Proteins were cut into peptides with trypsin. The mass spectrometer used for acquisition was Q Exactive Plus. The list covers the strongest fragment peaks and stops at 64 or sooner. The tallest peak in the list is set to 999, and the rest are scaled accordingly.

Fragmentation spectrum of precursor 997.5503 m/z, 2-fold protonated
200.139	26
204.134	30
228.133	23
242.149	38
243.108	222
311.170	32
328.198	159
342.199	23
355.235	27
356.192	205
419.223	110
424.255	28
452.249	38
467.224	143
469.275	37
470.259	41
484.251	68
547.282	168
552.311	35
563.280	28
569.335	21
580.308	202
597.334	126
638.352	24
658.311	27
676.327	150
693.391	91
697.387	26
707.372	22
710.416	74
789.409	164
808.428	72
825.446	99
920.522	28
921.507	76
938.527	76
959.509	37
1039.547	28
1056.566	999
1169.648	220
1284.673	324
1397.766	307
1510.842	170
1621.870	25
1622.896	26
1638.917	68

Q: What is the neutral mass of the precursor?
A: 1993.086 Da, calculated as (m/z − 1.00728) × 2.

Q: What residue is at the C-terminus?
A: The residue is lysine (K).

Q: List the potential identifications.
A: GANIQLLDLPGIIEGASQGK
Confidence: firm, 99%

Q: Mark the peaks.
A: {"internal NI-CO": 200.139, "y2": 204.134, "internal NI": 228.133, "internal IQ": 242.149, "b3": 243.108, "a4": 328.198, "internal LLD": 342.199, "internal IQL": 355.235, "b4": 356.192, "y4": 419.223, "b5-NH3": 467.224, "internal NIQL": 469.275, "internal QLLD": 470.259, "b5": 484.251, "y6": 547.282, "a6": 569.335, "b6-NH3": 580.308, "b6": 597.334, "y7-H2O": 658.311, "y7": 676.327, "b7-NH3": 693.391, "b7": 710.416, "y8": 789.409, "b8": 825.446, "b9-H2O": 920.522, "b9-NH3": 921.507, "b9": 938.527, "y10": 959.509, "y11-NH3": 1039.547, "y11": 1056.566, "y12": 1169.648, "y13": 1284.673, "y14": 1397.766, "y15": 1510.842, "y16-NH3": 1621.870}

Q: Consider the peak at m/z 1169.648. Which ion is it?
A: m/z 1169.648 represents y12, namely the last 12 residues (LPGIIEGASQGK), charge 1+.

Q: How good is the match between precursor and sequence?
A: The mass error is +0.8 ppm, as the calculated m/z is 997.5495.